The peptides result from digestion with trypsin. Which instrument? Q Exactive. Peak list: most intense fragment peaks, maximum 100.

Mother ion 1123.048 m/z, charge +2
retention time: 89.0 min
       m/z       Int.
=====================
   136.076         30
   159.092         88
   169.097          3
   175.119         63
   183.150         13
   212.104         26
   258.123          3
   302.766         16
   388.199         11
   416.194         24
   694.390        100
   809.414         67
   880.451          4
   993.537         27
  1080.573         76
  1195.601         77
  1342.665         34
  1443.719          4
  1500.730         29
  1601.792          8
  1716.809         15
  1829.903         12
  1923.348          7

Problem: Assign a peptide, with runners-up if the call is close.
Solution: GTAWLDTGTFDSLADATSFIR (confidence 0.99)

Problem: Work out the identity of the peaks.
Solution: imm W (159.09), y1+ (175.12), b3-H2O+ (212.10), int. AW (258.12), a4+ (388.20), b4+ (416.19), y6+ (694.39), y7+ (809.41), y8+ (880.45), y9+ (993.54), y10+ (1080.57), y11+ (1195.60), y12+ (1342.67), y13+ (1443.72), y14+ (1500.73), y15+ (1601.79), y16+ (1716.81), y17+ (1829.90)

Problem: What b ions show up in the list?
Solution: b4.

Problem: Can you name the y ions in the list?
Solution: y1, y6, y7, y8, y9, y10, y11, y12, y13, y14, y15, y16 and y17.